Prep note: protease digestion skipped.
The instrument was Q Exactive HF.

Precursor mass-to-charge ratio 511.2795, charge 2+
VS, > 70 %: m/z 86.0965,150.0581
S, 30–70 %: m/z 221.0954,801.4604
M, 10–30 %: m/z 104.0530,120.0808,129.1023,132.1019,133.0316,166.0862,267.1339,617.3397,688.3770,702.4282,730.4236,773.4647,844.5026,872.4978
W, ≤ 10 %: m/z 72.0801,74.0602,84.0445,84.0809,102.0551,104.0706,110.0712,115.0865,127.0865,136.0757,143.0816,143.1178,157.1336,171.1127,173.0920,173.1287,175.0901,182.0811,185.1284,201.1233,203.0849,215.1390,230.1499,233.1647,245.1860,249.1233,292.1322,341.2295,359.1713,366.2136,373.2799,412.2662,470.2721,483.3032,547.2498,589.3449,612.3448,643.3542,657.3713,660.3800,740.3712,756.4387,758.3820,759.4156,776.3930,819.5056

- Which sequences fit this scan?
  LAREFLAAM
Estimated confidence: 99%

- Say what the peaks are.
  84.0445 = imm(E-H2O), 86.0965 = imm(L/I), 102.0551 = imm(E), 104.0530 = imm(M), 115.0865 = int AA-CO, 120.0808 = imm(F), 143.0816 = int AA, 150.0581 = y1, 157.1336 = a2, 185.1284 = b2, 203.0849 = y2-H2O, 221.0954 = y2, 292.1322 = y3, 341.2295 = b3, 470.2721 = b4, 589.3449 = a5, 617.3397 = b5, 702.4282 = a6, 730.4236 = b6, 773.4647 = a7, 801.4604 = b7, 844.5026 = a8, 872.4978 = b8

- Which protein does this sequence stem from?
  Peptidyl-prolyl cis-trans isomerase FKBP8 (FKBP8, Q14318, Homo sapiens), residues 72 to 80.

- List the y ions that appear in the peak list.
  y1, y2 and y3.

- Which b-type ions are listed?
  b2, b3, b4, b5, b6, b7 and b8.

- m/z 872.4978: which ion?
  The peak at m/z 872.4978 belongs to b8, i.e. the first 8 residues (LAREFLAA), charge 1+.